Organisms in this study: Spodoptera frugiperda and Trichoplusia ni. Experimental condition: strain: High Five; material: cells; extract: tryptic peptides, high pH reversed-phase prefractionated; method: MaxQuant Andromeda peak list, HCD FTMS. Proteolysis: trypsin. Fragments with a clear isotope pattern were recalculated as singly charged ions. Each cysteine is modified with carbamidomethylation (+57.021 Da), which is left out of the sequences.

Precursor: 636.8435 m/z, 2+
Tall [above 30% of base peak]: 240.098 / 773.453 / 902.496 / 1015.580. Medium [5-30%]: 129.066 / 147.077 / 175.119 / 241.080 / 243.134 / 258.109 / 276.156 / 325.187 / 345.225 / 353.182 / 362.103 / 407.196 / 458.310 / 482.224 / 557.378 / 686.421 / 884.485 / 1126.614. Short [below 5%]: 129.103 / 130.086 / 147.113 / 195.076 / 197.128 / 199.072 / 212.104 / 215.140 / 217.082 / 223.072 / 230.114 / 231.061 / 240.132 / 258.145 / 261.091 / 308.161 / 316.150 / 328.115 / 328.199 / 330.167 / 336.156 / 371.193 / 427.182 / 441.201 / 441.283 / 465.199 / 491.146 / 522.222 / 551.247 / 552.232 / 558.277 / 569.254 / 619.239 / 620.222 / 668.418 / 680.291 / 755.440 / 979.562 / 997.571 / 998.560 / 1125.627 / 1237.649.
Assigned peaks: 175.119 is y1; 345.225 is y3; 458.310 is y4; 557.378 is y5; 686.421 is y6; 773.453 is y7; 902.496 is y8; 1015.580 is y9; 258.109 is b2; 371.193 is b3; 328.199 is y3-NH3; 441.283 is y4-NH3; 755.440 is y7-H2O; 884.485 is y8-H2O; 997.571 is y9-H2O; 998.560 is y9-NH3; 1125.627 is y10-H2O; 1126.614 is y10-NH3; 240.098 is b2-H2O; 241.080 is b2-NH3; 353.182 is b3-H2O; 482.224 is b4-H2O; 569.254 is b5-H2O; 230.114 is a2; 199.072 is ES-H2O internal; 215.140 is LE-CO internal; 217.082 is ES internal; 243.134 is LE internal; 316.150 is SEV internal; 330.167 is LES internal
Ranking:
#1 EQLESEVLGLR, high, 99%
PTMs: none
Chemical formula: C54H93N15O20
Mass error: +0.2 ppm
Matched intensity: 83%
Bond coverage: 8 of 10
Precursor neutral mass: 1271.672 Da